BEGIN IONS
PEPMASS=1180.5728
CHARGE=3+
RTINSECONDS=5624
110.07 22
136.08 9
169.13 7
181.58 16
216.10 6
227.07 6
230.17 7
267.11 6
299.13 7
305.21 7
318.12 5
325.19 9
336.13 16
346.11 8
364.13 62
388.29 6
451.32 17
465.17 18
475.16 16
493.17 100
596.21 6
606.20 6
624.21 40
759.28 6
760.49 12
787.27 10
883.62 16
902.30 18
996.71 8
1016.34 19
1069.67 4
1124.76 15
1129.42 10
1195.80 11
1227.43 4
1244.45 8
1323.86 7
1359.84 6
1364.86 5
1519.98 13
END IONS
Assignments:
451.32	y1 +K[TMTpro]
883.62	y2 +K[TMTpro]
996.71	y3 +I
1124.76	y5 +GA
1195.80	y6 +A
1323.86	y7 +Q
1519.98	y9 +PV
760.49	y9++
227.07	b2-H3PO4
364.13	b3-H3PO4
493.17	b4-H3PO4
624.21	b5-H3PO4
787.27	b6-H3PO4
902.30	b7-H3PO4
1016.34	b8-H3PO4
1129.42	b9-H3PO4
1244.45	b10-H3PO4
216.10	int SQ
267.11	int HE
325.19	int PVQ
110.07	immonium H
136.08	immonium Y
305.21	whole tag
Call: [Acetyl]-S[Phospho]DHEMYDNIDAGASQTYPVQAGAIK[TMTpro]K[TMTpro] (high)
Calculated mass: 3538.6937 Da
Precursor mass error: +0.8 ppm
Explained intensity: 75%
Precursor neutral mass: 3538.697 Da

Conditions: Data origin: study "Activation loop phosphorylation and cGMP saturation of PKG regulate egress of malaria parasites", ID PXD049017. The specimen is from Plasmodium falciparum 3D7. Conditions of this sample: strain: 3D7; material: schizonts; treatment: compound 2 for 2 h then washout for 15 min; extract: phosphopeptides (SMOAC TiO2 and Fe-NTA), high pH reversed-phase fraction; tmt mix: PKG-GFP control, pkg T695A and pkg T695E lines (rapamycin treated), 3 biological x 2 technical replicates; fraction: 4. Enzymatic digestion was performed using trypsin. Note that the data were acquired on Orbitrap Eclipse with HCD fragmentation.